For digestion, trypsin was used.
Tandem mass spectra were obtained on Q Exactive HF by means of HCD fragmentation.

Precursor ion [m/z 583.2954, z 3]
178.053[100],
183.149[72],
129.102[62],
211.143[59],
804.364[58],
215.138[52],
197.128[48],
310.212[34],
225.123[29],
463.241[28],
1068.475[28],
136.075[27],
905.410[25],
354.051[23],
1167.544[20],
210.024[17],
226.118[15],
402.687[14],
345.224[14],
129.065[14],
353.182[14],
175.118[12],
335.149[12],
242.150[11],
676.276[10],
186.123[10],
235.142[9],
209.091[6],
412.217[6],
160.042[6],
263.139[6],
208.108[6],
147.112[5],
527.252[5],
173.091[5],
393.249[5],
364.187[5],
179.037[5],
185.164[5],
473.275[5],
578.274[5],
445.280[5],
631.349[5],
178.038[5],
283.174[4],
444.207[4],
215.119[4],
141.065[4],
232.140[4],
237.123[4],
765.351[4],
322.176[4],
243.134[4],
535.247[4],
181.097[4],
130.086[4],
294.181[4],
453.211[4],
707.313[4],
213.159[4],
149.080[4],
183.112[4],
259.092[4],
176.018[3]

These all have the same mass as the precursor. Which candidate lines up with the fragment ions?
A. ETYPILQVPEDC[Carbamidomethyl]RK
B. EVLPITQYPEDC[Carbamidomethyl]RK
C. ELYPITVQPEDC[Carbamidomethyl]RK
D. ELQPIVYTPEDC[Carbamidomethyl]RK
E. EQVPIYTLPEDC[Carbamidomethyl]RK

ELQPIVYTPEDC[Carbamidomethyl]RK, candidate D.

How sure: secure
Annotated peaks: 147.11 y1 +K, 463.24 y3 +C[Carbamidomethyl]R, 578.27 y4 +D, 707.31 y5 +E, 804.36 y6 +P, 402.69 y6++, 905.41 y7 +T, 453.21 y7++, 1068.48 y8 +Y, 1167.54 y9 +V, 243.13 b2 +EL, 129.10 y1-H2O, 130.09 y1-NH3, 444.21 y7-H2O++, 225.12 b2-H2O, 353.18 b3-H2O, 215.14 a2, 310.21 internal-PIV, 364.19 internal-VYT, 473.28 internal-PIVY, 136.08 imm. Y